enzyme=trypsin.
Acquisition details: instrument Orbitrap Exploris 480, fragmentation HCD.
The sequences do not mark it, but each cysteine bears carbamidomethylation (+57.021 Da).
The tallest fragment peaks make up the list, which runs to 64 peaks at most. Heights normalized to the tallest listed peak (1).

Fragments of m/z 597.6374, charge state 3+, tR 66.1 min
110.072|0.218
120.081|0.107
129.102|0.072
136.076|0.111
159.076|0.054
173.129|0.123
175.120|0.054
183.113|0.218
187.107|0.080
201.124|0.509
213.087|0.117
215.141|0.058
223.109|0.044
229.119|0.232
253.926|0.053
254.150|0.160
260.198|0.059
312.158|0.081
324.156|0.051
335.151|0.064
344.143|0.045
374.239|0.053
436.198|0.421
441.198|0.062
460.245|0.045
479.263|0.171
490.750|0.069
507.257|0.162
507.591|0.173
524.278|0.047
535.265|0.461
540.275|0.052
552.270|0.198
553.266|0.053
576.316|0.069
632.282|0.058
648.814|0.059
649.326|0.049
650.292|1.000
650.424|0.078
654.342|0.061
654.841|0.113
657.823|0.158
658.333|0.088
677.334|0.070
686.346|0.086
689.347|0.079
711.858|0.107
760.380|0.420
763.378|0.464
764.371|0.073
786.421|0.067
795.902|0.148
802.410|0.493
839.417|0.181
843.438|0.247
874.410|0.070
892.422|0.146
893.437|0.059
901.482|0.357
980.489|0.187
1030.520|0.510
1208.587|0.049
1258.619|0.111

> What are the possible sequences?
ISAPDVEVHGPEWNLK
Conf.: 90%
Other candidates: n/a

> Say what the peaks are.
201.124 = b2, 760.380 = y13^2, 843.438 = y7, 110.072 = imm. H, 183.113 = b2-H2O, 980.489 = y8, 839.417 = y15^2, 507.591 = y13^3+i, 507.257 = y13^3, 254.150 = b3-H2O, 795.902 = y14^2, 173.129 = a2, 711.858 = y12^2, 312.158 = internal PDV, 129.102 = y1-H2O, 490.750 = y8^2, 786.421 = y6, 441.198 = internal PDVE, 654.342 = y11^2, 260.198 = y2, 374.239 = y3, 344.143 = internal DVE